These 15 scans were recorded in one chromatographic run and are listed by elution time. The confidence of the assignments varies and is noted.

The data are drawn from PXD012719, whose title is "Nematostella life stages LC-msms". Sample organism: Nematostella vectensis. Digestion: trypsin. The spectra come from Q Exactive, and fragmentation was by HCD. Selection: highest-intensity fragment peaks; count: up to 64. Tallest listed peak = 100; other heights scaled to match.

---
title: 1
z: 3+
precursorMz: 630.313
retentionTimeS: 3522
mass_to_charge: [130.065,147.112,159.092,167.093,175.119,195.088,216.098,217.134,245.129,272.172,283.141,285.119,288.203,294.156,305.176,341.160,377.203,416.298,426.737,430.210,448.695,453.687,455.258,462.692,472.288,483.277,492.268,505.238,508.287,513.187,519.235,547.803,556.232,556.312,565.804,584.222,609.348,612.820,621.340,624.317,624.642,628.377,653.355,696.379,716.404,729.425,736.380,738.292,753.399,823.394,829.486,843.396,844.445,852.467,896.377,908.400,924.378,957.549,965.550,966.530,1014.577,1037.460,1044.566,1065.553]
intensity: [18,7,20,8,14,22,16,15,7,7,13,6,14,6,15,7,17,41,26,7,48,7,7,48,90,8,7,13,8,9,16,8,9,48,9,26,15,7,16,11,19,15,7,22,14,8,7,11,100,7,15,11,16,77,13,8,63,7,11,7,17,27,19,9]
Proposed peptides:
1) C(cam)GTH(cam)APGWIVGSHPSLR	about even
2) (cam)-C(cam)GTHAPGWIVGSHPSLR	less likely
Peaks accounted for (top candidate): 753.399 (y(7)); 472.288 (y(4)); 852.467 (y(8)); 924.378 (b(8)); 462.692 (b(8)++); 1037.460 (b(9)); 584.222 (b(5)); 426.737 (y(8)++); 696.379 (y(6)); 159.092 (W immonium); 624.642 (parent-NH3+++); 377.203 (y(7)++); 519.235 (b(9)++); 609.348 (y(5)); 305.176 (y(5)++); 288.203 (y(2)); 175.119 (y(1)); 896.377 (a(8)); 738.292 (b(7)); 965.550 (y(9)); 513.187 (b(4)); 556.232 (a(5)); 483.277 (y(9)++); 455.258 (y(4)-NH3); 653.355 (y(12)++); 341.160 (PGW internal); 736.380 (y(7)-NH3); 453.687 (b(8)-H2O++)

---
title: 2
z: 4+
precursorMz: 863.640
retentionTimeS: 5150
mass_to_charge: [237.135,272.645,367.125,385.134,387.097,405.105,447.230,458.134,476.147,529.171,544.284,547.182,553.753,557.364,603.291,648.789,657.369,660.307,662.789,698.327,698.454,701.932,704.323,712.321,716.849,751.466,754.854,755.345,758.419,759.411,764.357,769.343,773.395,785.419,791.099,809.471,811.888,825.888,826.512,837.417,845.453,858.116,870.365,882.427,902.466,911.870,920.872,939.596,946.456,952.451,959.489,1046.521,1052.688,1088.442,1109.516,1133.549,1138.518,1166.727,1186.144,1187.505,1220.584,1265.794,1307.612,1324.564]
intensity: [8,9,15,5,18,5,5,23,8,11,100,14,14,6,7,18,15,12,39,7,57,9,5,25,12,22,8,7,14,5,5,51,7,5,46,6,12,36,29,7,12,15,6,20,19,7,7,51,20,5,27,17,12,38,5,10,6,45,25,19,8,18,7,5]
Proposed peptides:
1) EDC(cam)AAPLGMTDHSIADSSITASSSSGGSTLPSQGR with an M+1 precursor	highly likely
Peaks accounted for: 544.284 (y(5)); 959.489 (y(10)); 458.134 (b(4)-H2O); 902.466 (y(9)); 387.097 (b(3)-H2O); 1046.521 (y(11)); 657.369 (y(6)); 758.419 (y(7)); 547.182 (b(5)); 845.453 (y(8)); 529.171 (b(5)-H2O); 1133.549 (y(12)); 272.645 (y(5)++); 1220.584 (y(13)); 476.147 (b(4)); 920.872 (b(18)-H2O++); 1307.612 (y(14)); 447.230 (y(4)); 405.105 (b(3))

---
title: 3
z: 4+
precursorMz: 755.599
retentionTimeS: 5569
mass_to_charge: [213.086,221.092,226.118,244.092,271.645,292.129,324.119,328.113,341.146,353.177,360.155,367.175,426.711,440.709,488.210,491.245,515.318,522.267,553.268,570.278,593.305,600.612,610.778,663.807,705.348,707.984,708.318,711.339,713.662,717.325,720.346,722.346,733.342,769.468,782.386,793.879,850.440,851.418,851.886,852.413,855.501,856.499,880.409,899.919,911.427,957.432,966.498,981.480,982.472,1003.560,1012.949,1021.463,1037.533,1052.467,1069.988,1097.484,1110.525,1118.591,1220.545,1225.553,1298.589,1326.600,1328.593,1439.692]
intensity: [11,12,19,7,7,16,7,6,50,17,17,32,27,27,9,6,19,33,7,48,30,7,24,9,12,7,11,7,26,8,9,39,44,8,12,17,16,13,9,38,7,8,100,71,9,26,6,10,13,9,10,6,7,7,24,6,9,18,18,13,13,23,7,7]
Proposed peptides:
1) FREHYFPQDPDFITDEMKEAPSYR with an M+1 precursor	almost certain
Peaks accounted for: 880.409 (b(6)); 899.919 (y(15)++); 341.146 (PQD internal); 570.278 (b(4)); 733.342 (b(5)); 722.346 (y(6)); 852.413 (a(6)); 522.267 (y(4)); 367.175 (b(5)++); 593.305 (y(5)); 440.709 (b(6)++); 957.432 (y(16)++); 713.662 (y(18)+++); 610.778 (b(9)++); 1069.988 (y(18)++); 1326.600 (y(11)); 226.118 (PQ internal); 1220.545 (b(9)); 360.155 (PDF internal); 793.879 (y(13)++); 850.440 (y(7)); 1225.553 (y(10)); 705.348 (a(5)); 213.086 (DP internal); 981.480 (y(8)); 1012.949 (y(17)-NH3++); 1110.525 (y(9)); 663.807 (y(11)++); 488.210 (FPQD internal); 720.346 (y(12)++); 553.268 (b(8)++); 244.092 (QD internal); 711.339 (y(12)-H2O++); 1439.692 (y(12)); 1021.463 (y(17)++); 328.113 (DPD internal); 491.245 (y(8)++)

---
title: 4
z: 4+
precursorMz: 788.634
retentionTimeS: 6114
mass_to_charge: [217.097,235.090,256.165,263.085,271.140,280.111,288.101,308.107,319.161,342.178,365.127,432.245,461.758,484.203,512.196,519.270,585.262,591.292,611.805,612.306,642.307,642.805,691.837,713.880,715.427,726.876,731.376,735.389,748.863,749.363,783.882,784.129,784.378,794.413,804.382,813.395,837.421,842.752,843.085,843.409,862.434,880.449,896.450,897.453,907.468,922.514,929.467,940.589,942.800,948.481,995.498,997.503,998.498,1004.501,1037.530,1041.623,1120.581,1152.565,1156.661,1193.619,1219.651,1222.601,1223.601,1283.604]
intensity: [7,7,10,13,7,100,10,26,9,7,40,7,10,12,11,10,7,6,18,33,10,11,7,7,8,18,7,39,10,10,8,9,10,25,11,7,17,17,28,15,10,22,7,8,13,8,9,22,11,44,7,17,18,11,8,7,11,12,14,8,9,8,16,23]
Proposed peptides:
1) C(cam)FGFITFRDPSVVQNVMDDKPHQLDGK with an M+1 precursor	highly likely
Peaks accounted for: 280.111 (a(2)); 948.481 (y(25)+++); 365.127 (b(3)); 843.085 (y(22)+++ isotope); 308.107 (b(2)); 794.413 (y(7)); 1283.604 (y(11)); 880.449 (y(23)+++); 997.503 (y(26)+++); 842.752 (y(22)+++); 484.203 (a(4)); 1152.565 (y(10)); 642.805 (y(11)++ isotope); 804.382 (y(14)-NH3++); 512.196 (b(4)); 749.363 (y(13)++ isotope); 748.863 (y(13)++); 519.270 (y(9)++); 784.378 (parent-NH3++++ isotope); 862.434 (y(15)++); 642.307 (y(11)++); 461.758 (y(8)++); 784.129 (parent-NH3++++); 319.161 (y(3)); 929.467 (y(24)+++); 783.882 (parent-H2O++++); 922.514 (y(8)); 1037.530 (y(9)); 342.178 (VQN internal); 691.837 (y(12)++); 432.245 (y(4)); 995.498 (y(18)-NH3++); 591.292 (PHQLD internal)

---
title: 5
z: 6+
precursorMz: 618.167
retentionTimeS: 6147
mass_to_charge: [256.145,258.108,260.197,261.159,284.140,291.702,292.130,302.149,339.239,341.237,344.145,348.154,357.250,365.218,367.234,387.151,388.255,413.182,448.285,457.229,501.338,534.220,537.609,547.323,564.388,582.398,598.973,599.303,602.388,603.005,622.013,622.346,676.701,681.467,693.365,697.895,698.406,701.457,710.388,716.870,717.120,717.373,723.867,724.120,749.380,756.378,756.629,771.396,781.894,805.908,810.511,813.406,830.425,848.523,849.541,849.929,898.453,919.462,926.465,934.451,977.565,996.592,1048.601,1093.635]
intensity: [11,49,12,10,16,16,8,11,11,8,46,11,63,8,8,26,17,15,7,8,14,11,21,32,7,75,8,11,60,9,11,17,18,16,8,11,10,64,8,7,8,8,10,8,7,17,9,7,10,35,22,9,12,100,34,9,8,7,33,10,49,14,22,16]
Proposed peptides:
1) DLDLKKPIYQSTC(cam)LYGHFKPGFPWEVPKPLK with an M+2 precursor	highly likely
Peaks accounted for: 582.398 (y(5)); 357.250 (y(3)); 344.145 (b(3)); 547.323 (y(9)++); 810.511 (y(7)); 622.346 (y(16)+++ isotope); 681.467 (y(6)); 1093.635 (y(9)); 291.702 (y(5)++); 413.182 (PWE internal); 996.592 (y(8)); 260.197 (y(2)); 339.239 (y(3)-H2O); 697.895 (y(12)++); 302.149 (PGF internal); 622.013 (y(16)+++); 781.894 (b(13)++); 603.005 (y(15)+++); 457.229 (b(4)); 341.237 (y(6)++); 365.218 (y(9)+++); 693.365 (b(12)-NH3++)

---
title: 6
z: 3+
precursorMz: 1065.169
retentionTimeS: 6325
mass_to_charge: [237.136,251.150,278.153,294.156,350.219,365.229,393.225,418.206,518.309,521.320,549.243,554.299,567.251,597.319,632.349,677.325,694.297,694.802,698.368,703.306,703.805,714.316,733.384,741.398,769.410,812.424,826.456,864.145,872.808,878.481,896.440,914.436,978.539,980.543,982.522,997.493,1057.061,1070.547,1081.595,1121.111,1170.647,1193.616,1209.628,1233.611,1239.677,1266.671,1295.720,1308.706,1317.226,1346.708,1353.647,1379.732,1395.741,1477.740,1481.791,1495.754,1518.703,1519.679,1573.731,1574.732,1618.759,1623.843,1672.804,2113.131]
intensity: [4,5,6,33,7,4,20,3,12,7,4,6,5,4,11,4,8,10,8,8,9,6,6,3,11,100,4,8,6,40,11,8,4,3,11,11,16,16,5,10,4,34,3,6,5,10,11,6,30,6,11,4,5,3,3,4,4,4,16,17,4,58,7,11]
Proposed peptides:
1) HENSVFTVM(ox)ENTLVGYC(cam)PVTYTTLNER with an M+3 precursor	highly likely
Peaks accounted for: 1193.616 (y(10)); 1574.732 (y(13) isotope); 1573.731 (y(13)); 997.493 (y(8)); 1353.647 (y(11)); 896.440 (y(7)); 694.802 (b(12)-NH3++); 703.805 (b(12)++ isotope); 703.306 (b(12)++); 694.297 (b(12)-H2O++); 914.436 (b(8)); 1672.804 (y(14)); 733.384 (y(6)); 714.316 (b(6)); 567.251 (b(5)); 549.243 (b(5)-H2O); 597.319 (y(10)++); 677.325 (y(11)++); 1518.703 (b(13)); 418.206 (y(3))

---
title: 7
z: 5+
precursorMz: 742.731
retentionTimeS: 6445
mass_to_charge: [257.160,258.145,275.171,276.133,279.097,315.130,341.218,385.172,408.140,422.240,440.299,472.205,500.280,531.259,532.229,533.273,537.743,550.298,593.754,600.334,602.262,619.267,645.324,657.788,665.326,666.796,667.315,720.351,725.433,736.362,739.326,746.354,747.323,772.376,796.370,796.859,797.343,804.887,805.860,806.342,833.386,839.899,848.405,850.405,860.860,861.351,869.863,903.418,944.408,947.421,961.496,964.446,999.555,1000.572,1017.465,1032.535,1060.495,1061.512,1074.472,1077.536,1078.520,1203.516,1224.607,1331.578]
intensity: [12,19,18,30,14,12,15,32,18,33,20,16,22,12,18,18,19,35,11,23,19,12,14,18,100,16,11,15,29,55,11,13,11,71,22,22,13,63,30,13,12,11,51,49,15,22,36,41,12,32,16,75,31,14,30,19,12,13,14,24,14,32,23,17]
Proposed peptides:
1) LRGLC(cam)GDMNGEQYDEFQSPTGEFLNNADQFQK with an M+1 precursor	highly likely
2) LRGLC(cam)GDMNGEQYDEFQ(deam)SPTGEFLNNADQFQK	less likely
Peaks accounted for (top candidate): 665.326 (y(5)); 964.446 (y(8)); 772.376 (b(7)); 804.887 (y(14)++); 736.362 (y(6)); 848.405 (y(15)++); 850.405 (y(7)); 903.418 (b(8)); 869.863 (b(15)++); 550.298 (y(4)); 422.240 (y(3)); 1203.516 (b(11)); 385.172 (PTGE internal); 947.421 (y(8)-NH3); 276.133 (FQ internal); 1017.465 (b(9)); 1077.536 (y(9)); 1224.607 (y(10)); 600.334 (b(5)); 861.351 (b(15)-NH3++); 796.370 (y(14)-NH3++); 440.299 (b(4)); 537.743 (b(10)++); 602.262 (b(11)++); 258.145 (y(2)-NH3); 408.140 (YDE internal); 657.788 (b(12)-NH3++); 533.273 (y(4)-NH3); 275.171 (y(2)); 1331.578 (b(12)); 860.860 (b(15)-H2O++); 645.324 (PTGEFL internal); 1074.472 (b(10)); 279.097 (YD internal); 315.130 (GEQ internal); 833.386 (y(7)-NH3); 1060.495 (y(9)-NH3); 257.160 (y(2)-H2O); 839.899 (y(15)-NH3++); 593.754 (b(11)-NH3++)

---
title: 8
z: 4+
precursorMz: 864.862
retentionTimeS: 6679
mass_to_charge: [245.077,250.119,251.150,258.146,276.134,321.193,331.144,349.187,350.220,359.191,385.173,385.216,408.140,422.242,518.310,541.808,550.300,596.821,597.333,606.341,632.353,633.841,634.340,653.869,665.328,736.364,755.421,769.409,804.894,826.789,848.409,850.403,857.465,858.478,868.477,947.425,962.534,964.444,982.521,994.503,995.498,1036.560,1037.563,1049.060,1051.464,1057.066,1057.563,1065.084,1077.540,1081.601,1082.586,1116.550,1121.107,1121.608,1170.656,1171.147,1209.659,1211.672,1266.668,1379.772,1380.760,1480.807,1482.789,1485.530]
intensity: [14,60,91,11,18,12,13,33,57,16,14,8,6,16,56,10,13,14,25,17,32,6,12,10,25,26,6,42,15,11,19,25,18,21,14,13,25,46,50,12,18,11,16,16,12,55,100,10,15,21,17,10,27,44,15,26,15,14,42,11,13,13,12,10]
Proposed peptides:
1) GLC(cam)GDM(ox)N(deam)GEQYDEFQSPTGEFLNNADQFQK	about even
2) GLC(cam)GDM(ox)NGEQYDEFQSPTGEFLNNADQFQK with an M+1 precursor	less likely
3) GLC(cam)GDM(ox)NGEQYDEFQ(deam)SPTGEFLNNADQFQK	less likely
Peaks accounted for (top candidate): 964.444 (y(8)); 736.364 (y(6)); 850.403 (y(7)); 665.328 (y(5)); 848.409 (y(15)++); 422.242 (y(3)); 1077.540 (y(9)); 804.894 (y(14)++); 947.425 (y(8)-NH3); 550.300 (y(4)); 331.144 (b(3)); 258.146 (y(2)-NH3)

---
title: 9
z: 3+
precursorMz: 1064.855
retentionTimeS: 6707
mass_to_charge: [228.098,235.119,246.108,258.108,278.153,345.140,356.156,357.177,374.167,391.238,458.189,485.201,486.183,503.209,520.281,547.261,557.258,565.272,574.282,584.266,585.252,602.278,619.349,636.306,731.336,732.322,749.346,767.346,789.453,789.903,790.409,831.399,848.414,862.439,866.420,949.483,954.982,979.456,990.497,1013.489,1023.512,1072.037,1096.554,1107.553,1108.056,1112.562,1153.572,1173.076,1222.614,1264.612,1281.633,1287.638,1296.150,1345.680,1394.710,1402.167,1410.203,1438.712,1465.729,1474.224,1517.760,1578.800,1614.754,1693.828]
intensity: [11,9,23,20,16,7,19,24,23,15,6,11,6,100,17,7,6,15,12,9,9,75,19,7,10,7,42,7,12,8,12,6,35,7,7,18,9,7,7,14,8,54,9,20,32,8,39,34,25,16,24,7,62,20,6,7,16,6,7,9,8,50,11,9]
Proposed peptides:
1) (cam)-TSQEVFVMAPHSKDPSIQGFC(cam)GIVEIMK	more likely than not
Peaks accounted for: 503.209 (b(4)); 602.278 (b(5)); 1296.150 (y(23)++); 1072.037 (y(19)++); 1578.800 (y(14)); 749.346 (b(6)); 1153.572 (y(10)); 848.414 (b(7)); 1173.076 (y(21)++); 1108.056 (y(20)++ isotope); 1222.614 (y(22)++); 357.177 (QEV internal); 1281.633 (y(11)); 246.108 (b(2)); 374.167 (b(3)); 258.108 (QE internal); 1345.680 (y(24)++); 1107.553 (y(20)++); 619.349 (y(5)); 356.156 (b(3)-H2O); 949.483 (y(8)); 520.281 (y(4)); 1410.203 (y(25)++); 278.153 (y(2)); 1264.612 (y(11)-NH3); 565.272 (PHSKD internal); 391.238 (y(3)); 790.409 (y(14)++ isotope); 789.453 (y(7)); 574.282 (a(5)); 1614.754 (b(14)); 228.098 (b(2)-H2O); 485.201 (b(4)-H2O); 731.336 (b(6)-H2O); 584.266 (b(5)-H2O); 1693.828 (y(15)); 585.252 (b(5)-NH3); 954.982 (y(17)++); 235.119 (PH internal); 1474.224 (y(26)++); 1096.554 (y(9)); 789.903 (y(14)++); 1023.512 (y(18)++); 1465.729 (y(26)-NH3++); 345.140 (SQE internal); 732.322 (b(6)-NH3); 1287.638 (y(23)-NH3++); 979.456 (b(8)); 486.183 (b(4)-NH3); 1394.710 (y(12))

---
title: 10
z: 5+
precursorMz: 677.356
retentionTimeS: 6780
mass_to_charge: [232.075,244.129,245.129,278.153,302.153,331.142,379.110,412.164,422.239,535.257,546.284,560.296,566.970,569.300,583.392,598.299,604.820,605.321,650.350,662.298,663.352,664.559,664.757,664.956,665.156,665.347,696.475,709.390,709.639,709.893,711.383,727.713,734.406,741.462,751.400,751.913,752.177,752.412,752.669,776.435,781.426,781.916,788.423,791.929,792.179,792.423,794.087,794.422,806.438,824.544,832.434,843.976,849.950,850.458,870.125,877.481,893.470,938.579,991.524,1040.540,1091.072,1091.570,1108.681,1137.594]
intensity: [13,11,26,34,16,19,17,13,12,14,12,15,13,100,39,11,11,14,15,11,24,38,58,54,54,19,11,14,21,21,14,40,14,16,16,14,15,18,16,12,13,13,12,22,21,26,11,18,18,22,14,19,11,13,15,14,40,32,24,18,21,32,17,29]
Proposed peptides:
1) M(ox)AC(cam)AVLLLDKAPTFHHMQVLVNTVK(me)QEMK	more likely than not
Peaks accounted for: 664.757 (parent-CH4SO^5 isotope); 665.156 (parent-CH4SO^5 3rd isotope); 664.956 (parent-CH4SO^5 2nd isotope); 727.713 (y(18)+++); 664.559 (parent-CH4SO^5); 278.153 (y(2)); 1091.570 (y(18)++ isotope); 991.524 (y(8)); 1091.072 (y(18)++); 331.142 (C(cam)AV internal); 794.422 (y(20)+++ isotope); 379.110 (b(3)); 751.400 (y(19)+++); 870.125 (y(22)+++); 650.350 (b(12)++); 535.257 (y(4)); 711.383 (b(7)-CH4SO); 877.481 (y(7)); 832.434 (y(21)+++); 566.970 (y(14)+++); 850.458 (y(14)++ isotope); 781.426 (y(13)++); 776.435 (y(6)); 794.087 (y(20)+++); 849.950 (y(14)++); 662.298 (b(6)); 598.299 (b(6)-CH4SO)

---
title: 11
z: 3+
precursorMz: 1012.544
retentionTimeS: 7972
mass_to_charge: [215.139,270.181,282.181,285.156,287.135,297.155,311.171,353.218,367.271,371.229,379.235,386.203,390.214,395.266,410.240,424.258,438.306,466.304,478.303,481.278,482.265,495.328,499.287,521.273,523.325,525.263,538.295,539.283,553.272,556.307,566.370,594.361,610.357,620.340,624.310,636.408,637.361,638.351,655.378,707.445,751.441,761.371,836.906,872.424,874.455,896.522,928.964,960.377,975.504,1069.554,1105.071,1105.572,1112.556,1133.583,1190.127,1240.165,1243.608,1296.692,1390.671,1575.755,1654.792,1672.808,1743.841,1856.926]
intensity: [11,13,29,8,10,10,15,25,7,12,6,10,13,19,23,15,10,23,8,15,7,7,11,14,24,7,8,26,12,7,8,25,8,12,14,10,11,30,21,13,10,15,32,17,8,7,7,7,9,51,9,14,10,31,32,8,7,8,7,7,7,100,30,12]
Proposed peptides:
1) GVLTANVLGAPALLAPGQFMHTLHAYGWK with an M+2 precursor	almost certain
Peaks accounted for: 1672.808 (y(14)); 1069.554 (y(19)++); 1190.127 (y(22)++); 836.906 (y(14)++); 1133.583 (y(21)++); 638.351 (b(7)-NH3); 1743.841 (y(15)); 282.181 (PAL internal); 539.283 (b(6)-NH3); 353.218 (b(4)-H2O); 466.304 (PALLA internal); 655.378 (b(7)); 395.266 (PALL internal); 872.424 (y(15)++); 761.371 (y(6)); 424.258 (b(5)-H2O); 1105.572 (y(20)++ isotope); 624.310 (y(5)); 270.181 (b(3)); 390.214 (y(3)); 553.272 (y(4)); 371.229 (b(4)); 1856.926 (y(16)); 215.139 (LT internal); 637.361 (b(7)-H2O); 1112.556 (y(9)); 386.203 (TANV internal); 751.441 (b(8)-NH3); 287.135 (TAN internal); 297.155 (GAPA internal); 1105.071 (y(20)++); 975.504 (y(8)); 538.295 (b(6)-H2O); 285.156 (ANV internal); 1296.692 (y(24)++); 874.455 (y(7)); 1390.671 (y(11)); 928.964 (y(16)++); 556.307 (b(6)); 896.522 (b(10)); 1243.608 (y(10)); 1654.792 (y(14)-H2O); 1575.755 (y(13))

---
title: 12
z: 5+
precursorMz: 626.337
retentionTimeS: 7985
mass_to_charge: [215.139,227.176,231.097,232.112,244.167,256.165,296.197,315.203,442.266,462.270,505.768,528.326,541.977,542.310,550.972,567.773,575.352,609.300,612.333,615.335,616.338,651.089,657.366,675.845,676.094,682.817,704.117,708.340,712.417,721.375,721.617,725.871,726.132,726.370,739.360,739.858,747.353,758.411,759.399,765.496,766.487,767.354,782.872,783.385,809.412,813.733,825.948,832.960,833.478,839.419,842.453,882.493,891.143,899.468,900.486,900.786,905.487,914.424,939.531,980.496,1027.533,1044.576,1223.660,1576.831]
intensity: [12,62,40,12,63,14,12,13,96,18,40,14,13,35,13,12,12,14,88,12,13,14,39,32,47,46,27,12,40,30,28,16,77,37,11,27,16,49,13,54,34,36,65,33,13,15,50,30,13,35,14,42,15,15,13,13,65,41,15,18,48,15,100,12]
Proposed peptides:
1) LLSLTELC(cam)HAITHTEAIPVWEHIFAPK with an M+1 precursor	highly likely
Peaks accounted for: 1223.660 (y(10)); 612.333 (y(10)++); 244.167 (y(2)); 227.176 (b(2)); 1027.533 (y(8)); 712.417 (y(6)); 462.270 (y(4)); 315.203 (y(3)); 900.786 (y(23)+++); 296.197 (b(3)-H2O); 575.352 (y(5))

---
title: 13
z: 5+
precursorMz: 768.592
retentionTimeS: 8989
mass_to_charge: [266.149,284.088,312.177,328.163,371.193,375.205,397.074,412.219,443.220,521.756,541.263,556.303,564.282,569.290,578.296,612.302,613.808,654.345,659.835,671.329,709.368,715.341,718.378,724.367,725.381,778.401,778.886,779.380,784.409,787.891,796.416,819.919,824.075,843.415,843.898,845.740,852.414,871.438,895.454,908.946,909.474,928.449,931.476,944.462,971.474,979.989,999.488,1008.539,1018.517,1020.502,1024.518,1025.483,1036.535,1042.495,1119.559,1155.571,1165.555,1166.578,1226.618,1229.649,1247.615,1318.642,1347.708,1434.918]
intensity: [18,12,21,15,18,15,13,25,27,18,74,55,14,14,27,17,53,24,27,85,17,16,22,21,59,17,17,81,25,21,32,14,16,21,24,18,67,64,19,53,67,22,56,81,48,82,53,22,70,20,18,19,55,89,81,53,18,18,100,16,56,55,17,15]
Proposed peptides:
1) GAVFQTHTAELAPSVQELAALEQQAQTSFIDLMHR with an M+1 precursor	almost certain
Peaks accounted for: 1226.618 (b(12)); 1042.495 (b(10)); 671.329 (y(5)); 979.989 (y(17)++); 944.462 (y(16)++); 1119.559 (y(9)); 779.380 (y(13)-NH3++); 541.263 (PSVQE internal); 1018.517 (y(8)); 852.414 (y(14)++); 871.438 (y(23)+++); 931.476 (y(7)); 1247.615 (y(10)); 556.303 (y(4)); 1318.642 (y(11)); 1036.535 (y(18)++); 908.946 (y(15)++); 1155.571 (b(11)); 613.808 (b(12)++); 971.474 (y(17)-NH3++); 443.220 (y(3)); 578.296 (b(11)++); 659.835 (y(11)++); 412.219 (PSVQ internal); 784.409 (y(6)); 843.898 (y(14)-NH3++); 654.345 (PSVQEL internal); 312.177 (y(2)); 787.891 (y(13)++); 843.415 (y(14)-H2O++); 1025.483 (b(10)-NH3); 895.454 (b(9)-H2O); 521.756 (b(10)++); 371.193 (b(7)++); 778.886 (y(13)-H2O++); 715.341 (y(12)-NH3++); 375.205 (b(4)); 328.163 (QQA internal); 569.290 (b(11)-H2O++)

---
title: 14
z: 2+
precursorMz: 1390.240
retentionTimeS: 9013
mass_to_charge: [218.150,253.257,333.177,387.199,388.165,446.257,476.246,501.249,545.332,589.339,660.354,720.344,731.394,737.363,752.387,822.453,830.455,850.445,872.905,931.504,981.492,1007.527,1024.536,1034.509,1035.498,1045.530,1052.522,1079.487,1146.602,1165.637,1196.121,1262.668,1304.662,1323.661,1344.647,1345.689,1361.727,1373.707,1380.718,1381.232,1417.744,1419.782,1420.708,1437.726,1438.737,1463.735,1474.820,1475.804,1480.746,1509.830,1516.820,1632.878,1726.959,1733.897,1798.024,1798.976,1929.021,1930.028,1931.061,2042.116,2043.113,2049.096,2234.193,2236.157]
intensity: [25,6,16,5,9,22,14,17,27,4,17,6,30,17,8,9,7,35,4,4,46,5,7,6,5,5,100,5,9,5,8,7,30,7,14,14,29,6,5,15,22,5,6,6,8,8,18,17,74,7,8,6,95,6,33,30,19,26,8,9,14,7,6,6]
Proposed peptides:
1) KFEQGFIMAPLVLSATNTVADVIDAK with an M+1 precursor	almost certain
Peaks accounted for: 1052.522 (b(9)); 1726.959 (y(17)); 981.492 (b(8)); 850.445 (b(7)); 1798.024 (y(18)); 731.394 (y(7)); 1304.662 (y(13)); 1361.727 (b(12)); 545.332 (y(5)); 1930.028 (y(19) isotope); 218.150 (y(2)); 1417.744 (y(14)); 446.257 (y(4)); 1929.021 (y(19)); 1474.820 (b(13)); 737.363 (b(6)); 660.354 (y(6)); 333.177 (y(3)); 1381.232 (parent-NH3++); 2043.113 (y(20) isotope); 822.453 (a(7)); 1146.602 (y(11)); 2042.116 (y(20)); 1516.820 (y(15)); 1262.668 (b(11)); 1024.536 (b(19)++); 830.455 (y(8)); 720.344 (b(6)-NH3); 1632.878 (b(15)); 2234.193 (b(21)); 1733.897 (b(16)); 1034.509 (b(9)-H2O); 387.199 (b(3)-H2O); 1380.718 (parent-H2O++); 1035.498 (b(9)-NH3); 931.504 (y(9))

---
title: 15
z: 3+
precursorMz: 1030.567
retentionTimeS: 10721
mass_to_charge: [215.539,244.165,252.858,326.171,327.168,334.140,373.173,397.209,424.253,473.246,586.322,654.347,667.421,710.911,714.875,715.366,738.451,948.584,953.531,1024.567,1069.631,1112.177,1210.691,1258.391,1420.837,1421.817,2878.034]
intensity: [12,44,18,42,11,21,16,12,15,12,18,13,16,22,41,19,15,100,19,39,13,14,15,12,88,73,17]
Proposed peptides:
1) N(deam)GVTPLASIVAFADAAVAPIDFPIAPAAAIPK	more likely than not
Peaks accounted for: 948.584 (y(10)); 1420.837 (y(14)); 244.165 (y(2)); 326.171 (PID internal); 1024.567 (b(11)); 710.911 (y(14)++); 334.140 (FAD internal); 953.531 (b(10)); 373.173 (b(4)); 667.421 (y(7)); 424.253 (PAAAI internal); 1210.691 (y(12)); 738.451 (y(8)); 654.347 (b(7)); 397.209 (APID internal)